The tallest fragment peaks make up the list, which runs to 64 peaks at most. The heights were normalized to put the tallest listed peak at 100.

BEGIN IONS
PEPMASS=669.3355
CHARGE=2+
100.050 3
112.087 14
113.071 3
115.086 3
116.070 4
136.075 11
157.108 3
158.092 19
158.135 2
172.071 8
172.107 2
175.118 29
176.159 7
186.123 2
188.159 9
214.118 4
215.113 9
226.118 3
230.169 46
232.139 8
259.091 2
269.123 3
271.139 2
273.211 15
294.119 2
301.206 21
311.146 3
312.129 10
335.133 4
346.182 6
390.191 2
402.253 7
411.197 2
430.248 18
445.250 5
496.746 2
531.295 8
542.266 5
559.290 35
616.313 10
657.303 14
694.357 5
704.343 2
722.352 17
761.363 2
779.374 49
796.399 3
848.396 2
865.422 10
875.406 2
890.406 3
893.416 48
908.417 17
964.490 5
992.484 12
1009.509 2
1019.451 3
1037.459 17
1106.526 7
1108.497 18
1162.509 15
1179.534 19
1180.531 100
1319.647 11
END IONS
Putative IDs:
* [TMT6plex]-AEEYGNVNGR | 0.99
Mods: a TMT 6/10/11-plex tag on the N-terminus
Monoisotopic mass: 1336.6574 Da
Mass error: -0.7 ppm
Bond coverage: 9 of 9
Protein match: cathepsin X (NEMVEDRAFT_v1g117697, A7SGN5)
Organism: Nematostella vectensis
Observed mass: 1336.656 Da
Stretches of unproven order: none
Peaks accounted for: imm. R-NH3 at 112.087 | imm. Y at 136.075 | y1-H2O at 157.108 | y1-NH3 at 158.092 | int. GN at 172.071 | y1 at 175.118 | int. NV-CO at 186.123 | int. NV at 214.118 | y2-NH3 at 215.113 | tag ion at 230.169 | y2 at 232.139 | int. EE at 259.091 | int. GNV at 271.139 | a1 at 273.211 | b1 at 301.206 | int. YGN at 335.133 | y3 at 346.182 | y7²⁺ at 390.191 | a2 at 402.253 | b2 at 430.248 | y4 at 445.250 | a3 at 531.295 | y5-NH3 at 542.266 | b3 at 559.290 | y6 at 616.313 | a4 at 694.357 | b4-H2O at 704.343 | b4 at 722.352 | b5-H2O at 761.363 | b5 at 779.374 | a6 at 865.422 | b6-H2O at 875.406 | y8-H2O at 890.406 | b6 at 893.416 | y8 at 908.417 | a7 at 964.490 | b7 at 992.484 | y9-H2O at 1019.451 | y9 at 1037.459 | b8 at 1106.526

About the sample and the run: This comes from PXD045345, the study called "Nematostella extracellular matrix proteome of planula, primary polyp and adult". Sample organism: Nematostella vectensis. Sample details: material: decellularized mesoglea (extracellular matrix). enzyme=trypsin. The instrument was Q Exactive.